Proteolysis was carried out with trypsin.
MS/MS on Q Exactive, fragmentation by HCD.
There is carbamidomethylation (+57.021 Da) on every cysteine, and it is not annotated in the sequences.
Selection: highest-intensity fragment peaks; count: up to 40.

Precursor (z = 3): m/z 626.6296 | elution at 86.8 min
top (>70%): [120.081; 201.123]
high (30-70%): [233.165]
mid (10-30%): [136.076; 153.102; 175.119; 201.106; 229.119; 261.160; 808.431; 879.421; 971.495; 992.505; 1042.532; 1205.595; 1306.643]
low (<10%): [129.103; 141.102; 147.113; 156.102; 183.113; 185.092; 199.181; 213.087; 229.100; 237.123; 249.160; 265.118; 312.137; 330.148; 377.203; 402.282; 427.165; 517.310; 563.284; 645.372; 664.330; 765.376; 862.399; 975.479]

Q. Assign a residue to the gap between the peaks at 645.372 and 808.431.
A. Gap: 163.059 | Match: tyrosine (Y) | Residue mass: 163.063

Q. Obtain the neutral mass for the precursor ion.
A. With 1.00728 as the proton mass, (m/z − 1.00728) × 3 = 1876.867 Da.

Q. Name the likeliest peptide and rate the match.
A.
- DIDPMTYAYYQDVKR [very high]

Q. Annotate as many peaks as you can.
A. Imm-Y = 136.08, y1 = 175.12, a2 = 201.12, b2 = 229.12, internal PMT-H2O = 312.14, internal PMT = 330.15, y3 = 402.28, y4 = 517.31, y5 = 645.37, y6 = 808.43, y7 = 971.50, y8 = 1042.53, y9 = 1205.60, y10 = 1306.64